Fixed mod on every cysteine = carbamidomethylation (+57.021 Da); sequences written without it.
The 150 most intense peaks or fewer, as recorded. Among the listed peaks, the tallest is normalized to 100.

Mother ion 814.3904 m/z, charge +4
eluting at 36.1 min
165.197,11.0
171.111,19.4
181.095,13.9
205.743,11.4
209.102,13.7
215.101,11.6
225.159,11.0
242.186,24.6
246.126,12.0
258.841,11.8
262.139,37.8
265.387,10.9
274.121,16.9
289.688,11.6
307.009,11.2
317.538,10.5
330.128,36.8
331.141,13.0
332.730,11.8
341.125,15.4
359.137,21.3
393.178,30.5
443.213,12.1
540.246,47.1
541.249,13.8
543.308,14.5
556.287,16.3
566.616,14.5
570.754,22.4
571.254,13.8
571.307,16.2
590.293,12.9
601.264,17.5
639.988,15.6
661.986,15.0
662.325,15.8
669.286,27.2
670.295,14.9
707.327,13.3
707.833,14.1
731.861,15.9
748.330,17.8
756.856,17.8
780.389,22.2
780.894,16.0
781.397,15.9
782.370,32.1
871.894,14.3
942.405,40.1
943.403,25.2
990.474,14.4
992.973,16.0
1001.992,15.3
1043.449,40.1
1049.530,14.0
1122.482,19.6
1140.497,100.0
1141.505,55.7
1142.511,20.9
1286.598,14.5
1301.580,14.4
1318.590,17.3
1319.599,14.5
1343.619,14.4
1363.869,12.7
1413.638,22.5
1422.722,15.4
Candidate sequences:
1) LKDDVLANSSEHLHHAFSLPTCLEFMDK [90%]
PTMs: only the fixed ones
Formula: C143H220N38O45S2
Monoisotopic mass: 3253.5536 Da
Error: -6.5 ppm
Bond coverage: 12 of 27
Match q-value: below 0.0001
Observed mass: 3253.532 Da
Matched peaks:
| m/z | ion |
|---|---|
| 209.102 | internal HA |
| 215.101 | internal DV |
| 225.159 | b2-NH3 |
| 242.186 | b2 |
| 246.126 | internal CL-CO |
| 262.139 | y2 |
| 274.121 | internal CL |
| 330.128 | internal DDV |
| 341.125 | internal PTC-H2O |
| 359.137 | internal PTC |
| 393.178 | y3 |
| 443.213 | internal DDVL |
| 540.246 | y4 |
| 541.249 | y4 isotope |
| 543.308 | a5 |
| 570.754 | y9++ |
| 571.254 | y9++ isotope |
| 571.307 | b5 |
| 601.264 | internal PTCLE |
| 669.286 | y5 |
| 670.295 | y5 isotope |
| 748.330 | internal PTCLEF |
| 780.389 | b14++ |
| 780.894 | b14++ isotope |
| 781.397 | b14++ 2nd isotope |
| 782.370 | y6 |
| 942.405 | y7 |
| 943.403 | y7 isotope |
| 992.973 | b18-NH3++ |
| 1043.449 | y8 |
| 1049.530 | b19-NH3++ |
| 1122.482 | y9-H2O |
| 1140.497 | y9 |
| 1141.505 | y9 isotope |
| 1142.511 | y9 2nd isotope |
| 1422.722 | b13 |

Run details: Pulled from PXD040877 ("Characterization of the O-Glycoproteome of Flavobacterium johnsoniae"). The sample was obtained from Flavobacterium johnsoniae UW101. Experimental condition: strain: UW101; material: soluble fraction; extract: SDS-PAGE gel bands, trypsin digest. The sample was digested using trypsin. Instrument for these spectra: Orbitrap Fusion Lumos.